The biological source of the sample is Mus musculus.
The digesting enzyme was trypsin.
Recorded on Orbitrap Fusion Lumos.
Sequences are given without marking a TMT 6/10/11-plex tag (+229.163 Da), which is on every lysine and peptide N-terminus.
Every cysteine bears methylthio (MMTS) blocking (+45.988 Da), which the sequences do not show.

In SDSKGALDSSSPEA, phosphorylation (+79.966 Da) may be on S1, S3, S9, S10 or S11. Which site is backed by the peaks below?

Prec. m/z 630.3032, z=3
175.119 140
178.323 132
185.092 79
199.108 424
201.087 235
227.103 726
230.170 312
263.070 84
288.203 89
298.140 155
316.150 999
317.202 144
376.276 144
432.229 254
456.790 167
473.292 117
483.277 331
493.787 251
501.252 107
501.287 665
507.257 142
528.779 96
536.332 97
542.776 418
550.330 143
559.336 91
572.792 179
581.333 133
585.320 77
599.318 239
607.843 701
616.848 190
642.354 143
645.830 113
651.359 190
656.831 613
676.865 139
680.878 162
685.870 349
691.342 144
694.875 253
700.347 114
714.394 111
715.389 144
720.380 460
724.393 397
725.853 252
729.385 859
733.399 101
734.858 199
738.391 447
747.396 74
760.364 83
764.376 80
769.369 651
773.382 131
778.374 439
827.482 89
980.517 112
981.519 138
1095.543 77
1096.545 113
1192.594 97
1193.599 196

The peptide is SDS(ph)KGALDSSSPEA; the site is S3. The assignment to S3 agrees with b(1) at 317.202 and b(2) at 432.229, while the assignment to S1 does not. S3, not S9, is consistent with b(6)++ at 542.776, b(7)++ at 599.318 and b(8)++ at 656.831. When tested against b(6)++ at 542.776, b(7)++ at 599.318 and b(8)++ at 656.831, the placement at S3 holds and the placement at S10 does not.

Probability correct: 98%
Fragment ions: y(3) 316.150; b(1) 317.202; b(2) 432.229; b(5)++ 507.257; b(6)++ 542.776; b(7)++ 599.318; b(8)++ 656.831; b(9)++ 700.347; y(2)-H2O 201.087; y(3)-H2O 298.140; b(3)-H3PO4 501.252; b(6)-H3PO4++ 493.787; b(7)-H3PO4++ 550.330; b(8)-H3PO4++ 607.843; b(9)-H3PO4++ 651.359; b(9)-H2O++ 691.342; b(10)-H3PO4++ 694.875; b(10)-H2O++ 734.858; b(11)-H3PO4++ 738.391; b(11)-H2O++ 778.374; internal SP 185.092; internal PE-CO 199.108; internal PE 227.103; tag ion 230.170